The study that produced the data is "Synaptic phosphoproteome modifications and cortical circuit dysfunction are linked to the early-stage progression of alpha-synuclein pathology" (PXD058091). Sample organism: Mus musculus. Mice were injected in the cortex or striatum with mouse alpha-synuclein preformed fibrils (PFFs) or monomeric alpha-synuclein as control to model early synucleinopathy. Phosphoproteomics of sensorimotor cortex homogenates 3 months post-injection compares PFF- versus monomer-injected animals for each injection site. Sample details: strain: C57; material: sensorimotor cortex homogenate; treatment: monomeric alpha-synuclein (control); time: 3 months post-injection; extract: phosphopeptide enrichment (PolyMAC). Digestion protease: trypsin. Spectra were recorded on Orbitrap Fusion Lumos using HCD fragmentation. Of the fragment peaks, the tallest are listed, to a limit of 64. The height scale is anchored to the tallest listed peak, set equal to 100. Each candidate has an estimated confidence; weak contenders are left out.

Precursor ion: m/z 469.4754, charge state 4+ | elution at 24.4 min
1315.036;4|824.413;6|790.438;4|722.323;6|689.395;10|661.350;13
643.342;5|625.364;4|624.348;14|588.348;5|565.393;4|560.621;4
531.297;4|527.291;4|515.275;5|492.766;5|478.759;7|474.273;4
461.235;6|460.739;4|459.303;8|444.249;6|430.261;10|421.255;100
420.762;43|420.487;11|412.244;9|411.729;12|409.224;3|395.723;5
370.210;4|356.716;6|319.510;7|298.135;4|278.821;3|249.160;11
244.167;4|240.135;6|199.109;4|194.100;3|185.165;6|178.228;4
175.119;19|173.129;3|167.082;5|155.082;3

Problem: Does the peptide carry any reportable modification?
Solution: Yes, it has phosphorylation on S4 and phosphorylation on S8.

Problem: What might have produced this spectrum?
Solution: VIRS(ph)ADVS(ph)PTTEGVKR, probability 0.99

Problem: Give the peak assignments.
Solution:
m/z 175.119: y1
m/z 185.165: a2
m/z 395.723: y7++
m/z 444.249: y8++
m/z 459.303: y4
m/z 478.759: y9-H3PO4++
m/z 588.348: y5
m/z 624.348: b6-H3PO4
m/z 689.395: y6
m/z 722.323: b6
m/z 790.438: y7